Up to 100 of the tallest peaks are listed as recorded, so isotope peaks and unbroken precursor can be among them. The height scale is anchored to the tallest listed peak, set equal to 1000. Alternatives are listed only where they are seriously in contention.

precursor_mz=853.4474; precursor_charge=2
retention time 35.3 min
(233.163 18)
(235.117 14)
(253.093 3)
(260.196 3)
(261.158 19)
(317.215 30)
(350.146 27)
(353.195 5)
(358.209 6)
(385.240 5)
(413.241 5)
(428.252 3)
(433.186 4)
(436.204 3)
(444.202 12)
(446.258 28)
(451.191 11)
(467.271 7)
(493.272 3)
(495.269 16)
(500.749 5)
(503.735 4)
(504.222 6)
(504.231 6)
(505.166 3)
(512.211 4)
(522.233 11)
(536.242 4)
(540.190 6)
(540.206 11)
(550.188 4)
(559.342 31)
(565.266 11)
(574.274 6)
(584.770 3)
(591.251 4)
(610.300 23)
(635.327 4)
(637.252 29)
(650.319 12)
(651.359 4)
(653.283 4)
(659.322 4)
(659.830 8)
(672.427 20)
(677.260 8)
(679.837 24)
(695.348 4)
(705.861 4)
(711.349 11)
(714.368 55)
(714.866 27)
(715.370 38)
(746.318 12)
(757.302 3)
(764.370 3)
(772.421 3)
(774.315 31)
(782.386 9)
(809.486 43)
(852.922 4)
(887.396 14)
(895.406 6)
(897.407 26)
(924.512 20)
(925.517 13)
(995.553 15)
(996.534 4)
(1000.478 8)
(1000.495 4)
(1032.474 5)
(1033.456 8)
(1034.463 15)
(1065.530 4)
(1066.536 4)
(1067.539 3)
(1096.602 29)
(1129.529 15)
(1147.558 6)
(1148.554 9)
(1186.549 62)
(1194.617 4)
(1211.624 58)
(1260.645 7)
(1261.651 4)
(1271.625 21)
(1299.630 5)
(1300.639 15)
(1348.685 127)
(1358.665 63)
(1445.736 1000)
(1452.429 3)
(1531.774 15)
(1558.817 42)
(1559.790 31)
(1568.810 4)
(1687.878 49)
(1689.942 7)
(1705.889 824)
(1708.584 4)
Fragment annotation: 260.196 y2 +LK | 317.215 y3 +G | 446.258 y4 +E | 559.342 y5 +I | 672.427 y6 +I | 809.486 y7 +H | 924.512 y8 +D | 995.553 y9 +A | 1096.602 y10 +T | 1211.624 y11 +D | 1348.685 y12 +H | 1445.736 y13 +P | 1558.817 y14 +L | 261.158 b2 +FL | 358.209 b3 +P | 495.269 b4 +H | 610.300 b5 +D | 711.349 b6 +T | 782.386 b7 +A | 897.407 b8 +D | 1034.463 b9 +H | 1147.558 b10 +I | 574.274 b10^2+ | 1260.645 b11 +I | 695.348 b12^2+ +E | 1559.790 b14 +GL | 428.252 y4-H2O | 714.368 y13-H2O^2+ | 764.370 b7-H2O | 1129.529 b10-H2O | 565.266 b10-H2O^2+ | 233.163 a2 | 1705.889 p | 235.117 int(PH) | 253.093 int(HD) | 350.146 int(PHD) | 413.241 int(IIEG) | 451.191 int(PHDT) | 493.272 int(HIIE) | 522.233 int(PHDTA) | 637.252 int(PHDTAD) | 714.866 y13-H2O^2+ iso1 | 715.370 y13-H2O^2+ iso2 | 925.517 y8 iso1 | 1261.651 b11 iso1
First choice: FLPHDTADHIIEGLK, probability 99%
Elemental formula: C78H120N20O23
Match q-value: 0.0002
From protein: Bifunctional protein PutA (putA, A0A0H3C5Q1)
Species: Caulobacter vibrioides

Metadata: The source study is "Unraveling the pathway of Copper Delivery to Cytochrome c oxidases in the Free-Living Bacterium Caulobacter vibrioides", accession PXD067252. The sample derives from Caulobacter vibrioides NA1000. Digest: trypsin. Instrument = timsTOF Pro.